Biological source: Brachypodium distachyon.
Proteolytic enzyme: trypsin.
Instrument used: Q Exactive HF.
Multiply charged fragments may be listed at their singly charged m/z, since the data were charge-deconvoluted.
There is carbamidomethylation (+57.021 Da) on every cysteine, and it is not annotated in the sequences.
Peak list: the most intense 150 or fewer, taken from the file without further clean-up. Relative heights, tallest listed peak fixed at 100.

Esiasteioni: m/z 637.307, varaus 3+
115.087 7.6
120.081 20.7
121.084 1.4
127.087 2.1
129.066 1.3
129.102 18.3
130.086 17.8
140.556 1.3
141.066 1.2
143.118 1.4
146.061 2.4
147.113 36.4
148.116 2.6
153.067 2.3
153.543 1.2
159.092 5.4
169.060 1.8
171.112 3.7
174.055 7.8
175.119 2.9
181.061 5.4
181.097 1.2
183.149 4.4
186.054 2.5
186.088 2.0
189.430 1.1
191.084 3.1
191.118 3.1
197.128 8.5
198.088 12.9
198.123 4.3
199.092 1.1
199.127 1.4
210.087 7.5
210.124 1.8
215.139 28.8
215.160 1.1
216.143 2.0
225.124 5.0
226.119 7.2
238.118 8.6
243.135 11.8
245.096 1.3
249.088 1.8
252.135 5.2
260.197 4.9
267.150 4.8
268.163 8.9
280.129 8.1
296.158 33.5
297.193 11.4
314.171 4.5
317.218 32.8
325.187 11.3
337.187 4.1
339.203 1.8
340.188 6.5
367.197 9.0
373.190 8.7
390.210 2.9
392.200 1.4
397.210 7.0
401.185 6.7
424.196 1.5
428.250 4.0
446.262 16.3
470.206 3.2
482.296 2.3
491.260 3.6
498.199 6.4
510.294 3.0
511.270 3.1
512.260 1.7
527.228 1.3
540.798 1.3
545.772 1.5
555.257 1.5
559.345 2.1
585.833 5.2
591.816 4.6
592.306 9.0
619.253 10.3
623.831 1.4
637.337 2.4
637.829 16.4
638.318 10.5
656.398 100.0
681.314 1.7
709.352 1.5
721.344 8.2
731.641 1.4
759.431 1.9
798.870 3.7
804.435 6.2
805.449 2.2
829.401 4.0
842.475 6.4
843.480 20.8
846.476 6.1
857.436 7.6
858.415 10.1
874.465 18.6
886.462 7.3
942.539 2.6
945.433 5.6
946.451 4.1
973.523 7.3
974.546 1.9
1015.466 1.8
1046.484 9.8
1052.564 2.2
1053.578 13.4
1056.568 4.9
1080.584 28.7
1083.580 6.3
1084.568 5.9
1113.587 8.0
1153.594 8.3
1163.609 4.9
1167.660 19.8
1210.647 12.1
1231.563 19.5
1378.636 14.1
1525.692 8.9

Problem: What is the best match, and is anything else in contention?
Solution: ELAAFFGQTSHETTGGTR
Confidence: secure

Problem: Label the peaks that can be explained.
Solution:
m/z 296.158: b3-H2O
m/z 215.139: a2
m/z 120.081: immonium F
m/z 1231.563: y12
m/z 1378.636: y13
m/z 243.135: b2
m/z 858.415: y8
m/z 1046.484: y10
m/z 592.306: y6
m/z 367.197: b4-H2O
m/z 1525.692: y14
m/z 373.190: y4-NH3
m/z 721.344: y7
m/z 945.433: y9
m/z 225.124: b2-H2O
m/z 314.171: b3
m/z 798.870: y15++
m/z 491.260: y5
m/z 175.119: y1
m/z 390.210: y4
m/z 216.143: a2 isotope
m/z 681.314: y13-NH3++
m/z 121.084: immonium F isotope

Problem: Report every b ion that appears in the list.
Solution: b2 and b3.

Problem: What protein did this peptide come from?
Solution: chitinase (LOC100829018, I1I5T0), residues 78 to 95.

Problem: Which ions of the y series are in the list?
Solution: y1, y4, y5, y6, y7, y8, y9, y10, y12, y13, y14 and y15.

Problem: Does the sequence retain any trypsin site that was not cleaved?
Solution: None.